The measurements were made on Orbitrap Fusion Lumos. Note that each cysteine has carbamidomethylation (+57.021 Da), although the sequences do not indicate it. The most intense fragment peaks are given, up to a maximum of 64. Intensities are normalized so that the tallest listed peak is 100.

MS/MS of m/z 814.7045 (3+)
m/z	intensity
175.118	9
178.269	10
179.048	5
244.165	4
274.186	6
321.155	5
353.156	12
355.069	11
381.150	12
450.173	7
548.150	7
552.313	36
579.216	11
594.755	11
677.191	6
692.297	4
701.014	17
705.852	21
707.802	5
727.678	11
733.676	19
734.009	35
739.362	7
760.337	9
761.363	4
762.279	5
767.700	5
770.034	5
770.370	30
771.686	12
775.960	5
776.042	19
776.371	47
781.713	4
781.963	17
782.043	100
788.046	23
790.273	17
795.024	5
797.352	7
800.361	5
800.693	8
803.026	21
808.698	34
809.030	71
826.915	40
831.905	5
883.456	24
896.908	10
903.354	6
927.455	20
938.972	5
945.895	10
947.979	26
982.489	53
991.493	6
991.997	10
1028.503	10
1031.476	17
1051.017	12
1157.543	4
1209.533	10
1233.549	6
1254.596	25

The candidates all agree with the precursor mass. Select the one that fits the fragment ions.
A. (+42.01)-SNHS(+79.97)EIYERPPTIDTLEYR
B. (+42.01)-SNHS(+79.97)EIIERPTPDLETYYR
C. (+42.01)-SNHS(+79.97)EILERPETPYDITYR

Option C, (+42.01)-SNHS(+79.97)EILERPETPYDITYR.

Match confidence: 0.99
Assignments: 175.12 [y1]; 321.16 [y2-NH3]; 353.16 [a3]; 381.15 [b3]; 450.17 [b4-H3PO4]; 548.15 [b4]; 552.31 [y4]; 579.22 [b5-H3PO4]; 594.76 [b9 2+]; 677.19 [b5]; 692.30 [b6-H3PO4]; 705.85 [y11 2+]; 707.80 [b11 2+]; 733.68 [y17 3+]; 734.01 [y17 3+ iso1]; 761.36 [y12-H2O 2+]; 762.28 [a6]; 770.37 [y12 2+]; 771.69 [y18 3+]; 782.04 [precursor-H3PO4 3+]; 790.27 [b6]; 808.70 [precursor-H2O 3+]; 809.03 [precursor-NH3 3+]; 826.92 [y13 2+]; 883.46 [y14 2+]; 896.91 [b15-H3PO4 2+]; 903.35 [b7]; 927.46 [y7]; 938.97 [y15-H2O 2+]; 945.90 [b15 2+]; 947.98 [y15 2+]; 982.49 [y16-H3PO4 2+]; 1028.50 [y8]; 1031.48 [y16 2+]; 1051.02 [y17-H3PO4 2+]; 1157.54 [y9]; 1254.60 [y10]